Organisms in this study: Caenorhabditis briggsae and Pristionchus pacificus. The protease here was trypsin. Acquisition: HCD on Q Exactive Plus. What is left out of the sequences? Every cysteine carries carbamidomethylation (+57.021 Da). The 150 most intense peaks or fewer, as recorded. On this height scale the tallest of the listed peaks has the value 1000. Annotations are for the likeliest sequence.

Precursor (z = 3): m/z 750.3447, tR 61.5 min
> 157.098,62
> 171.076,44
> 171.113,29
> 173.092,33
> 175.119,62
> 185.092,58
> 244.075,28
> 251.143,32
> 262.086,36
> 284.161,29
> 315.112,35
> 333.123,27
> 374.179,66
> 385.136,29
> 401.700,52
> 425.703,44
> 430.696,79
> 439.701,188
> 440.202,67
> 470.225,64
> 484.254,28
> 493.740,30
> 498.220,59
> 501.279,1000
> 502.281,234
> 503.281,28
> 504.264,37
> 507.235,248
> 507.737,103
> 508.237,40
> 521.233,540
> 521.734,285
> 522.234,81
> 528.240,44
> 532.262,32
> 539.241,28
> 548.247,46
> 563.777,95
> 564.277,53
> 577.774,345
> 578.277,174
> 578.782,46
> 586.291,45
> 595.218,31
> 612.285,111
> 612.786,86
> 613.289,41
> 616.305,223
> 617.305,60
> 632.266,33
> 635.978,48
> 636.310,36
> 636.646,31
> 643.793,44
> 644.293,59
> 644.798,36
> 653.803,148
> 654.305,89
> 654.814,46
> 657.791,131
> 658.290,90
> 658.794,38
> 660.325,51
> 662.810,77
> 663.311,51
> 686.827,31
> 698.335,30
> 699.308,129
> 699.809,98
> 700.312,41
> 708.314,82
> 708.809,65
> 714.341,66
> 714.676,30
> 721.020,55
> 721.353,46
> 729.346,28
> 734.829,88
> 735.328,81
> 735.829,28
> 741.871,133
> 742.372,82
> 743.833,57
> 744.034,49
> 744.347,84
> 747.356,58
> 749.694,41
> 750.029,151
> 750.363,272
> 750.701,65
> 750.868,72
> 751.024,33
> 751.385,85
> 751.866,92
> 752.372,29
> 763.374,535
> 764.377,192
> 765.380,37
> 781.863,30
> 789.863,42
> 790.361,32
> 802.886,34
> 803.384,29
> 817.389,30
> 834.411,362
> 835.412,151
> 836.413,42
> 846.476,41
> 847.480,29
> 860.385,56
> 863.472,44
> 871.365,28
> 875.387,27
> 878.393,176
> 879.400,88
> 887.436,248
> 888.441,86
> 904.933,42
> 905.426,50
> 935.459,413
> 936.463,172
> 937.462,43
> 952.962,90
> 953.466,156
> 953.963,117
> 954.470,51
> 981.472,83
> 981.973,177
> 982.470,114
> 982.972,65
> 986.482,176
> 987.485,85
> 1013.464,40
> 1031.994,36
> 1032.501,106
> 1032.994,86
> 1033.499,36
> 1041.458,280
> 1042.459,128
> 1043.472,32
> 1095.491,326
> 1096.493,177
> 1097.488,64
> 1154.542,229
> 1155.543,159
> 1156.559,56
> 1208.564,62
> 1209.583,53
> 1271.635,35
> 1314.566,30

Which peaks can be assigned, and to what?
171.113 b2, 173.092 TA internal, 175.119 y1, 244.075 CT-H2O internal, 251.143 y4++, 262.086 CT internal, 315.112 CTA-H2O internal, 333.123 CTA internal, 374.179 b7++, 430.696 b8-H2O++, 439.701 b8++, 440.202 b8++ isotope, 484.254 y4-NH3, 501.279 y4, 502.281 y4 isotope, 503.281 y4 2nd isotope, 521.233 b9++, 521.734 b9++ isotope, 522.234 b9++ 2nd isotope, 532.262 b5, 539.241 y9-H2O++, 548.247 y9++, 577.774 b10++, 578.277 b10++ isotope, 578.782 b10++ 2nd isotope, 616.305 y5, 617.305 y5 isotope, 657.791 b11++, 658.290 b11++ isotope, 658.794 b11++ 2nd isotope, 660.325 b6, 699.308 b12-H2O++, 699.809 b12-H2O++ isotope, 700.312 b12-H2O++ 2nd isotope, 708.314 b12++, 729.346 b7-H2O, 734.829 b13-H2O++, 735.328 b13-H2O++ isotope, 735.829 b13-H2O++ 2nd isotope, 743.833 b13++, 744.347 p-H2O+++, 747.356 b7, 763.374 y6, 764.377 y6 isotope, 765.380 y6 2nd isotope, 817.389 y7-NH3, 834.411 y7, 835.412 y7 isotope, 836.413 y7 2nd isotope, 860.385 b8-H2O, 878.393 b8, 879.400 b8 isotope, 935.459 y8, 936.463 y8 isotope, 937.462 y8 2nd isotope, 1013.464 a9, 1041.458 b9, 1042.459 b9 isotope, 1095.491 y9, 1096.493 y9 isotope, 1097.488 y9 2nd isotope, 1154.542 b10, 1155.543 b10 isotope, 1208.564 y10, 1314.566 b11

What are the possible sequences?
VASHHQSMYLCTAFDPQTR, probability 0.99